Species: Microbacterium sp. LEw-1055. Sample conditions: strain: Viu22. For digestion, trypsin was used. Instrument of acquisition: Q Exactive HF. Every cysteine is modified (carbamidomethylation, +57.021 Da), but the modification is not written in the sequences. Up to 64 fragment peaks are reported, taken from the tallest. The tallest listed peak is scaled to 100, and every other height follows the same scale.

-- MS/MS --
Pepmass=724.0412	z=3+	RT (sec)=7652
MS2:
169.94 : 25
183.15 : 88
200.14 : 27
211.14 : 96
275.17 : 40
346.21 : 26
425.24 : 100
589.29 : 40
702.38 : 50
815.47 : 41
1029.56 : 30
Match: QVDAETGMPLVDVILDQAGAK - highly likely, 90%
Monoisotopic mass: 2169.0987 Da
Precursor mass error: +1.4 ppm
Intensity explained: 96%
Neutral mass: 2169.102 Da
Residues the ladder does not order: Q1-V11, D12-V13, D16-Q17, G19-K21
Peak identities: {"183.15": "internal PL-CO", "200.14": "a(2)", "211.14": "internal PL", "275.17": "y(3)", "346.21": "y(4)", "425.24": "internal PLVD", "589.29": "y(6)", "702.38": "y(7)", "815.47": "y(8)", "1029.56": "y(10)"}